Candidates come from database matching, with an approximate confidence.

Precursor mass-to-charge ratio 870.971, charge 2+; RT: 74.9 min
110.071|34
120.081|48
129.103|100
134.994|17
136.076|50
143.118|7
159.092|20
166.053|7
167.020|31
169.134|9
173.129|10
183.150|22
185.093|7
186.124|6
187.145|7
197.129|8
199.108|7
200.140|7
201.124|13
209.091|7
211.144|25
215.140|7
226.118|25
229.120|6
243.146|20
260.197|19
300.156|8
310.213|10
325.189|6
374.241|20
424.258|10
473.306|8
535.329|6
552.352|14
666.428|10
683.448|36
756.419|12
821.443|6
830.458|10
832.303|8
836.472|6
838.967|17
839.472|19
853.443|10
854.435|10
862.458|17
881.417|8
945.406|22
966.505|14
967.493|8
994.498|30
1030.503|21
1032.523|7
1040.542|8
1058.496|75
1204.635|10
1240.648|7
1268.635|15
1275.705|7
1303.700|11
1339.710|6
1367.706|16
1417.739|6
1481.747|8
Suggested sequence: (+42.01)-GNRGM(+15.99)EELIPLVNKL
Probability: 0.90
PTMs: acetylation on the N-terminus and oxidation on M5
Intensity explained: 39%
Organism: Homo sapiens
Ion assignments:
* 1058.50 = b9
* 683.45 = y6
* 994.50 = b9-CH4SO
* 945.41 = b8
* 1030.50 = a9
* 374.24 = y3
* 260.20 = y2
* 839.47 = precursor-CH4SO^2 M+1
* 862.46 = precursor-NH3^2
* 838.97 = precursor-CH4SO^2
* 1367.71 = b12
* 1268.64 = b11
* 552.35 = PLVNK internal
* 1303.70 = b12-CH4SO
* 1204.64 = b11-CH4SO
* 310.21 = PLV internal
* 424.26 = PLVN internal
* 666.43 = y6-NH3
* 881.42 = b8-CH4SO
* 473.31 = y4
* 1481.75 = b13
* 1339.71 = a12
* 1417.74 = b13-CH4SO

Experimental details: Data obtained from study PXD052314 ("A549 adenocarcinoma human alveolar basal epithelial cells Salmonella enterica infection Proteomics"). The study's record names Escherichia coli and Homo sapiens. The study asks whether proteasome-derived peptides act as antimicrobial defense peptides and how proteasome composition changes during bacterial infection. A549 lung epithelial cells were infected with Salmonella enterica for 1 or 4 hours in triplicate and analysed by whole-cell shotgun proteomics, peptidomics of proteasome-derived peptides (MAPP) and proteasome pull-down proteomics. Experimental condition: strain: A549; material: cells. Digestion: none; peptides measured without protease treatment. Spectra were acquired by HCD fragmentation; the instrument was Orbitrap Exploris 480.